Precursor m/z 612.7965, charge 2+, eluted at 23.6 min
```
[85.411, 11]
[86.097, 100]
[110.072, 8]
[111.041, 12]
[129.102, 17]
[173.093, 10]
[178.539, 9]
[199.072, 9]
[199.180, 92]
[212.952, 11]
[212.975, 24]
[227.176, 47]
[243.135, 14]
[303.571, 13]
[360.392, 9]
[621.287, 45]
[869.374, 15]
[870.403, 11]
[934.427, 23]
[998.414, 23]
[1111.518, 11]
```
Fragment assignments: 86.097 imm(L/I), 129.102 y1-H2O, 199.180 a2, 227.176 b2, 243.135 int(LE), 621.287 y5, 869.374 y7, 998.414 y8
Peptide matches:
1. ILETM(+15.99)PM(+15.99)TEK: 90%
PTMs: oxidation on M5 and oxidation on M7; Elemental formula: C51H89N11O19S2; Calculated monoisotopic mass: 1223.5778 Da; Precursor error: +0.6 ppm; Share of listed intensity explained: 68%; Bond coverage: 3 of 9; Protein match: Acyl-CoA-binding domain-containing protein 5 (ACBD5, P07106); Organism: Bos taurus; Measured neutral mass: 1223.578 Da

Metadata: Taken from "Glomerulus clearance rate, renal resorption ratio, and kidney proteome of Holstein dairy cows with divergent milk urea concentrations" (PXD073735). Organism of origin: Bos taurus. Sample details: strain: German Holstein; material: kidney cortex and medulla; medium: total mixed ration, 15% crude protein. Proteins were digested with trypsin. The instrument was Q Exactive HF.